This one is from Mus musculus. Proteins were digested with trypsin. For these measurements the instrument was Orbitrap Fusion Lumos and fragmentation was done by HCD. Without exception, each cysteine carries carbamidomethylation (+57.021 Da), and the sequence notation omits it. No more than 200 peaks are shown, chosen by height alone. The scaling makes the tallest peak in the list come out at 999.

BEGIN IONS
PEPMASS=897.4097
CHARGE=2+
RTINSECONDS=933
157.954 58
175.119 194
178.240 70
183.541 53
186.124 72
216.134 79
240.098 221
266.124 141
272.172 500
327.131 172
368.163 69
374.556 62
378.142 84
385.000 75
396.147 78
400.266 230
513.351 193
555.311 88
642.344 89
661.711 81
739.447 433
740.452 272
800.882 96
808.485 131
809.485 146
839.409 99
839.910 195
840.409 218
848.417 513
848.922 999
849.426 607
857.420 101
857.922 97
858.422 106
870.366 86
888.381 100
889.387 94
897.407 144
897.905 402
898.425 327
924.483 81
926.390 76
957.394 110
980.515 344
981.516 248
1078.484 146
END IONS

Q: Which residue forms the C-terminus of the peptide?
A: It is arginine (R).

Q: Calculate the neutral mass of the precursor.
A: With 1.00728 as the proton mass, (m/z − 1.00728) × 2 = 1792.805 Da.

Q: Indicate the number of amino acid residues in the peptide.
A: It contains 16 residues.

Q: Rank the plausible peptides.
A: (-17.03)-QQSSSSKGDS(+79.97)PELKPR 99%

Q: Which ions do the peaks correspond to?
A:
prec-H3PO4++ 13C 848.922
prec-H3PO4++ 13C2 849.426
prec-H3PO4++ 848.417
y2 272.172
y6 739.447
y9-H3PO4 980.515
y6 13C 740.452
y9-H3PO4 13C 981.516
y3 400.266
b2 240.098
y1 175.119
y4 513.351
b3 327.131
y9 1078.484
prec++ 897.407
b10-H3PO4 957.394
b9-H2O 870.366
int(SK) 216.134
b4-H2O 396.147
int(KG) 186.124

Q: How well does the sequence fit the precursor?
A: The error is +3.1 ppm, given a calculated m/z of 897.4069.

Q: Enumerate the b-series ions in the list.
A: b2 and b3.

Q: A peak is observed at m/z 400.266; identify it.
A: The peak at m/z 400.266 is the ion y3, which here means the last 3 residues (KPR), charge 1+.